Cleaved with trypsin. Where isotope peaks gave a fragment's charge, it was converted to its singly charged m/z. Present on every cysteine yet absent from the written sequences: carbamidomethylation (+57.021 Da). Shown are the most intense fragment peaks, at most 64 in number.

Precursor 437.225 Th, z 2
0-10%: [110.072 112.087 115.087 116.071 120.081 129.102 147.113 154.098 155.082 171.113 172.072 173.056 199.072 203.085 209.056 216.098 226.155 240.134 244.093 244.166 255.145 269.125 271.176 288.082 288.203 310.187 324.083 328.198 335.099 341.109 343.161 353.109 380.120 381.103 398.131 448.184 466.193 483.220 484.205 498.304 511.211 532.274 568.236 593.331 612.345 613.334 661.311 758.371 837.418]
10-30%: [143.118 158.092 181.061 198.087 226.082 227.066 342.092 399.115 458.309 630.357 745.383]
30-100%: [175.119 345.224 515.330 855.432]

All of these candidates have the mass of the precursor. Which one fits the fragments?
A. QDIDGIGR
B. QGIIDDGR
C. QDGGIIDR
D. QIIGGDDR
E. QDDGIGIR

Pick E, QDDGIGIR. The b and y ion matches total 5 for A, 2 for B, 4 for C, 2 for D and 8 for E.

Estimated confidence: 0.99
Labelled peaks: {"175.12": "y1+", "288.20": "y2+", "345.22": "y3+", "458.31": "y4+", "515.33": "y5+", "630.36": "y6+", "745.38": "y7+", "244.09": "b2+", "158.09": "y1-NH3+", "271.18": "y2-NH3+", "328.20": "y3-NH3+", "498.30": "y5-NH3+", "612.35": "y6-H2O+", "613.33": "y6-NH3+", "226.08": "b2-H2O+", "227.07": "b2-NH3+", "341.11": "b3-H2O+", "342.09": "b3-NH3+", "398.13": "b4-H2O+", "399.12": "b4-NH3+", "511.21": "b5-H2O+", "568.24": "b6-H2O+", "216.10": "a2+", "143.12": "int. GI-CO", "171.11": "int. GI", "173.06": "int. DG", "288.08": "int. DDG", "343.16": "int. DGIG", "112.09": "Imm-R-NH3"}